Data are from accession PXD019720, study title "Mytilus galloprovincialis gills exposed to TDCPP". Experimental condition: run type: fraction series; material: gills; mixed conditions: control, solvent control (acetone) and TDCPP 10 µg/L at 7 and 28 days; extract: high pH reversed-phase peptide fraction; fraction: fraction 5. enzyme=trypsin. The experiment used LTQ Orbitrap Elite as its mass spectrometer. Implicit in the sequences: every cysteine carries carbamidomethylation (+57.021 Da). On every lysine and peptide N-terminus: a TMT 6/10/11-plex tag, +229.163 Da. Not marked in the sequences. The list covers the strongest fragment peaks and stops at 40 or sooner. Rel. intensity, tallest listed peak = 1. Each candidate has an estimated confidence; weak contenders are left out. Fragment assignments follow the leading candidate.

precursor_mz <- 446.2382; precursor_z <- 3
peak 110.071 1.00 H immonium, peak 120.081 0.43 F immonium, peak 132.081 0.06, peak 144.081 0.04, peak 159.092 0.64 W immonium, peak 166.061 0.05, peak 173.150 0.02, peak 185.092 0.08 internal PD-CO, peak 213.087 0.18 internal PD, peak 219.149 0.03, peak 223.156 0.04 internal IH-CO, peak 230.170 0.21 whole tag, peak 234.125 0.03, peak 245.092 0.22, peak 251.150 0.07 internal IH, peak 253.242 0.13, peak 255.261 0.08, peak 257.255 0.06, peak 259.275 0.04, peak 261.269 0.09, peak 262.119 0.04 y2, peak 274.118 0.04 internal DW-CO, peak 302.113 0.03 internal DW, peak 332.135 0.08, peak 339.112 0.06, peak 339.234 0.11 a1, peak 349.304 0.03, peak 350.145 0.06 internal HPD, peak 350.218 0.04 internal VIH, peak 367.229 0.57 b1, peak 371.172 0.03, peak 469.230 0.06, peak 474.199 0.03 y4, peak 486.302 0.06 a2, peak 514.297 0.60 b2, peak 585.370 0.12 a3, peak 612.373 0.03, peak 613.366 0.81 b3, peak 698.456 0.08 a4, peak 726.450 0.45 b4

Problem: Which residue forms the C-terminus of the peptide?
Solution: Glycine, G.

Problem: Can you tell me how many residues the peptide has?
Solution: Its length is 9 residues.

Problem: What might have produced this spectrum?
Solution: HFVIHPDWG (0.99)

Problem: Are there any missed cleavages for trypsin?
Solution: There are none.